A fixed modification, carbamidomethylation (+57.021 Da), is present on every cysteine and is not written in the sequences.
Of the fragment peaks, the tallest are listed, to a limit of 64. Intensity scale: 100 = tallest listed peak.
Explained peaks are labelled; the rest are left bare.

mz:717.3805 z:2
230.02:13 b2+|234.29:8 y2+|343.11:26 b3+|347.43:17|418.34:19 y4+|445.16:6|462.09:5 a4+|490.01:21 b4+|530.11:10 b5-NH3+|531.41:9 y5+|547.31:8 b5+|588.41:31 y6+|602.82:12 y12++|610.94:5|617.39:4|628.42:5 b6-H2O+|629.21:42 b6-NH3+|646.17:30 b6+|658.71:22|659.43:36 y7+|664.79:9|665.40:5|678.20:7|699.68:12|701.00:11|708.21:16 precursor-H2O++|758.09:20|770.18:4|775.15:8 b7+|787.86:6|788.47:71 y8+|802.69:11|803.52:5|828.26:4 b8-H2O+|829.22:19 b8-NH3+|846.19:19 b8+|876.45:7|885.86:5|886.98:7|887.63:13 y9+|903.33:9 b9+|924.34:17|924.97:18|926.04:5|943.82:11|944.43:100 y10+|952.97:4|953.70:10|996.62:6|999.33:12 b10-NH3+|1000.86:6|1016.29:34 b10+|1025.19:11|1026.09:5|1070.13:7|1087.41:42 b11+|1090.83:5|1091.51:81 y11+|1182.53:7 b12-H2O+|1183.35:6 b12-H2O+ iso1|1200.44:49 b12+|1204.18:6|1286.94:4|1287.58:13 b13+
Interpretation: DNLFGVEAGLALSK
Chance of being right: 99%
Modified residues: none
Precursor mass error: -6.8 ppm
Matched intensity: 74%
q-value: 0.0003
Protein match: Os05g0543200 protein (Os05g0543200, Q0DGA7)
Location: 336-349
Protein's organism: Oryza sativa
Observed mass: 1432.746 Da
Order not fixed by the main ion series: D1-N2

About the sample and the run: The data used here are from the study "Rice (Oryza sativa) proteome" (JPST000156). Organism of origin: Oryza sativa. The enzyme used for digestion was trypsin. The peptides were measured on LTQ Orbitrap. MS2 resolution: low (0.5 m/z tolerance).